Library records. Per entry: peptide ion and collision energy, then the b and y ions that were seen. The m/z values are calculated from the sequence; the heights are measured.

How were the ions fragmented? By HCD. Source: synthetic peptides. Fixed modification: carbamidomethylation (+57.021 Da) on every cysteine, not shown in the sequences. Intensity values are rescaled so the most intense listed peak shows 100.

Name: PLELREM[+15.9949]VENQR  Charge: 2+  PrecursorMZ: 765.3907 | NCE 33
175.119	55	y(1)
211.144	38	b(2)
303.178	13	y(2)
340.187	39	b(3)
417.220	61	y(3)
453.271	14	b(4)
546.263	18	y(4)
595.801	100	y(9)(2+)
609.372	15	b(5)
645.331	19	y(5)
738.414	16	b(6)
792.367	9	y(6)
1113.561	19	b(9)
1355.662	9	b(11)

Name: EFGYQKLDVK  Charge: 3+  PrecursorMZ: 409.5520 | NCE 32
147.113	55	y(1)
246.181	100	y(2)
277.118	1	b(2)
301.697	1	y(5)(2+)
334.140	1	b(3)
361.208	14	y(3)
365.727	3	y(6)(2+)
447.258	4	y(7)(2+)
474.292	18	y(4)
475.769	21	y(8)(2+)
549.303	2	y(9)(2+)
602.387	20	y(5)
730.446	12	y(6)
893.509	1	y(7)
950.531	1	y(8)

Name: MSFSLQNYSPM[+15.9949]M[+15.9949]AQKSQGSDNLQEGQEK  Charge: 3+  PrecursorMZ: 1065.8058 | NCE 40
147.113	22	y(1)
219.080	55	b(2)
276.155	23	y(2)
366.148	19	b(3)
453.180	13	b(4)
461.235	100	y(4)
590.278	76	y(5)
718.337	28	y(6)
831.421	25	y(7)
945.464	42	y(8)
1147.523	18	y(10)
1204.544	33	y(11)
1315.577	12	y(23)(2+)
1419.635	23	y(13)
1547.730	14	y(14)

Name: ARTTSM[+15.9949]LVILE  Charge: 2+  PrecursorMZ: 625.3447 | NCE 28
148.060	30	y(1)
261.145	81	y(2)
332.658	8	b(6)(2+)
374.229	9	y(3)
389.200	39	b(7)(2+)
430.241	2	b(4)
438.734	56	b(8)(2+)
495.276	13	b(9)(2+)
517.273	1	b(5)
551.818	2	b(10)(2+)
664.308	18	b(6)
777.392	49	b(7)
876.461	100	b(8)
989.545	91	b(9)
1102.629	10	b(10)

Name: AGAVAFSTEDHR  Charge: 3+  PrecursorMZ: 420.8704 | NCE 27
129.066	37	b(2)
156.593	1	y(2)(2+)
175.119	10	y(1)
200.103	39	b(3)
214.106	1	y(3)(2+)
278.627	1	y(4)(2+)
299.171	17	b(4)
312.178	61	y(2)
329.151	8	y(5)(2+)
370.208	3	b(5)
372.667	25	y(6)(2+)
427.205	13	y(3)
446.201	48	y(7)(2+)
481.720	61	y(8)(2+)
531.254	20	y(9)(2+)
556.247	19	y(4)
566.773	7	y(10)(2+)
595.283	14	y(11)(2+)
604.309	1	b(7)
657.295	34	y(5)
744.327	100	y(6)
891.396	43	y(7)
962.433	31	y(8)
1061.501	2	y(9)

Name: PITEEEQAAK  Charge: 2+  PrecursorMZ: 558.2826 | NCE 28
147.113	5	y(1)
211.144	44	b(2)
218.150	4	y(2)
289.187	3	y(3)
312.192	9	b(3)
417.246	4	y(4)
441.234	3	b(4)
453.214	2	y(8)(2+)
509.756	2	y(9)(2+)
546.288	5	y(5)
570.277	3	b(5)
675.331	9	y(6)
699.320	2	b(6)
804.373	12	y(7)
827.378	2	b(7)
898.415	2	b(8)
905.421	100	y(8)
969.452	2	b(9)
1018.505	12	y(9)

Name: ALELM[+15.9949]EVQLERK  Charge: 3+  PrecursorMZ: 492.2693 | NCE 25
147.113	1	y(1)
152.111	1	y(2)(2+)
185.128	19	b(2)
273.174	1	y(4)(2+)
303.214	2	y(2)
314.171	3	b(3)
337.203	1	y(5)(2+)
386.737	1	y(6)(2+)
427.255	1	b(4)
432.257	1	y(3)
451.259	2	y(7)(2+)
524.776	11	y(8)(2+)
545.341	2	y(4)
574.291	1	b(5)
581.318	27	y(9)(2+)
645.840	100	y(10)(2+)
673.399	4	y(5)
702.382	8	y(11)(2+)
703.333	1	b(6)
772.468	1	y(6)
802.401	1	b(7)
901.510	2	y(7)
1048.546	1	y(8)
1161.630	1	y(9)

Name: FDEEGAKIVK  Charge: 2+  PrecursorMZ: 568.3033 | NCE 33
147.113	49	y(1)
246.181	25	y(2)
263.103	100	b(2)
308.213	2	y(6)(2+)
359.265	15	y(3)
372.734	4	y(7)(2+)
389.174	1	b(7)(2+)
392.145	24	b(3)
437.256	19	y(8)(2+)
445.716	1	b(8)(2+)
487.360	11	y(4)
494.769	36	y(9)(2+)
521.188	4	b(4)
558.397	7	y(5)
578.209	1	b(5)
615.419	52	y(6)
649.246	6	b(6)
744.461	30	y(7)
777.341	5	b(7)
873.504	37	y(8)
890.425	11	b(8)
988.531	34	y(9)

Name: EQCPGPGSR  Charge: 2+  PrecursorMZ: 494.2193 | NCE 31
175.119	11	y(1)
258.108	9	b(2)
285.653	23	y(6)(2+)
365.669	9	y(7)(2+)
416.225	9	y(4)
473.247	20	y(5)
570.299	100	y(6)
730.330	34	y(7)

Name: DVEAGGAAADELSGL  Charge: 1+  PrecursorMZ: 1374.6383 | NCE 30
215.103	18	b(2)
276.155	5	y(3)
344.145	29	b(3)
389.239	7	y(4)
415.182	20	b(4)
472.204	10	b(5)
529.225	41	b(6)
600.262	100	b(7)
671.299	85	b(8)
742.337	37	b(9)
775.383	6	y(8)
857.364	14	b(10)
986.406	25	b(11)

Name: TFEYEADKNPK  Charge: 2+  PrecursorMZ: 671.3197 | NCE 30
147.113	7	y(1)
244.166	50	y(2)
249.123	100	b(2)
358.208	24	y(3)
378.166	59	b(3)
482.740	14	y(8)(2+)
486.303	33	y(4)
541.229	13	b(4)
601.330	15	y(5)
620.796	28	y(10)(2+)
670.272	7	b(5)
801.410	52	y(7)
856.336	3	b(7)
964.473	69	y(8)
984.431	3	b(8)
1093.516	66	y(9)
1098.474	14	b(9)

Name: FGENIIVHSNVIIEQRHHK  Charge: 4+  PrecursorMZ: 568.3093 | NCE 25
147.113	8	y(1)
205.097	22	b(2)
334.140	6	b(3)
353.199	5	y(5)(2+)
448.183	2	b(4)
499.939	11	y(12)(3+)
532.962	9	y(13)(3+)
556.280	5	b(10)(2+)
561.267	4	b(5)
570.657	32	y(14)(3+)
577.332	2	y(4)
608.352	14	y(15)(3+)
646.366	36	y(16)(3+)
674.351	5	b(6)
680.876	9	y(11)(2+)
689.380	39	y(17)(3+)
708.387	100	y(18)(3+)
708.708	98	b(18)(3+)
749.405	23	y(12)(2+)
798.940	20	y(13)(2+)
855.482	22	y(14)(2+)
912.024	2	y(15)(2+)
969.045	2	y(16)(2+)

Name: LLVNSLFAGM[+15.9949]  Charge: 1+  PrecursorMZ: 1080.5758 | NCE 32
166.053	51	y(1)
223.075	100	y(2)
227.175	86	b(2)
294.112	82	y(3)
326.244	28	b(3)
440.287	24	b(4)
441.180	88	y(4)
527.319	63	b(5)
554.264	20	y(5)
640.403	13	b(6)

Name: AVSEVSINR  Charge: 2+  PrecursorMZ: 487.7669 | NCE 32
171.113	45	b(2)
175.119	8	y(1)
245.143	1	y(4)(2+)
258.145	7	b(3)
289.162	6	y(2)
294.677	2	y(5)(2+)
359.198	2	y(6)(2+)
387.187	5	b(4)
402.246	9	y(3)
402.714	1	y(7)(2+)
452.248	1	y(8)(2+)
486.256	1	b(5)
489.278	56	y(4)
573.288	1	b(6)
588.346	52	y(5)
717.389	15	y(6)
804.421	100	y(7)
903.489	1	y(8)